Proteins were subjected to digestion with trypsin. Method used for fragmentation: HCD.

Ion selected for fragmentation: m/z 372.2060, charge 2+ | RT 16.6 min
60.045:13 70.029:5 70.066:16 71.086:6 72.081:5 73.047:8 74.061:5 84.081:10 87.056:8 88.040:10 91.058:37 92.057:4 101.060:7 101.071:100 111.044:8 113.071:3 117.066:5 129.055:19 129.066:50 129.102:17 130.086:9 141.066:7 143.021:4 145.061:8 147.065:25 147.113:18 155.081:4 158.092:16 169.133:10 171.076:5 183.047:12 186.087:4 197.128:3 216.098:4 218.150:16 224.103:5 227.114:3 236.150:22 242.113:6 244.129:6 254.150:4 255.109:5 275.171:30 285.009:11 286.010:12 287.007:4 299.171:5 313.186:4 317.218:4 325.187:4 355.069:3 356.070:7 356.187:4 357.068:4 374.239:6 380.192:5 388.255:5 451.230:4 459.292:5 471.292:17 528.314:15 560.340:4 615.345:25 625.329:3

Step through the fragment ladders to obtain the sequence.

Precursor neutral mass is 742.397 Da (m/z 372.2060, charge state 2+).

y series, reading in from the C-terminus, initial value water plus a proton (19.018):
y1 147.113: +128.095 = K
y2 218.150: +71.037 = A
y3 275.171: +57.021 = G
y4 374.239: +99.068 = V
y5 471.292: +97.053 = P
y6 528.314: +57.022 = G
y7 615.345: +87.031 = S
Beyond the last y ion, up to the whole peptide (MH+): 128.06 = possibly Q, or A + G (order not shown)

b series, read from the N-terminus, beginning at a proton (1.007):
b? 129.066: +128.059 = possibly Q, or A + G (order not shown)
b? 216.098: +87.032 = S

Reading, N- to C-terminus: (128.059 Da)SGPVGAK (unresolved stretches are given as masses).

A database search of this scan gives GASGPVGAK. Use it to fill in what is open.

Gap 128.059 -> GA (128.059)
Calculated mass 742.397 Da; observed 742.397 Da.

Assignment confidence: very high
Interpreted peaks: y1 +K (147.113) | y2 +A (218.150) | y3 +G (275.171) | y4 +V (374.239) | y5 +P (471.292) | y5(2+) (236.150) | y6 +G (528.314) | y7 +S (615.345) | b2 +GA (129.066) | b3 +S (216.098) | y1-H2O (129.102) | y1-NH3 (130.086) | y7-H2O(2+) (299.171) | b4-H2O (255.109) | b6-H2O (451.230) | a2 (101.071) | int. SG-CO (117.066) | int. SG (145.061) | int. GP (155.081) | int. PV-CO (169.133) | int. PV (197.128) | int. SGP-H2O (224.103) | int. SGP (242.113) | int. GPV (254.150) | int. PVGA (325.187) | immonium S (60.045) | immonium P (70.066) | immonium V (72.081) | immonium K-NH3 (84.081)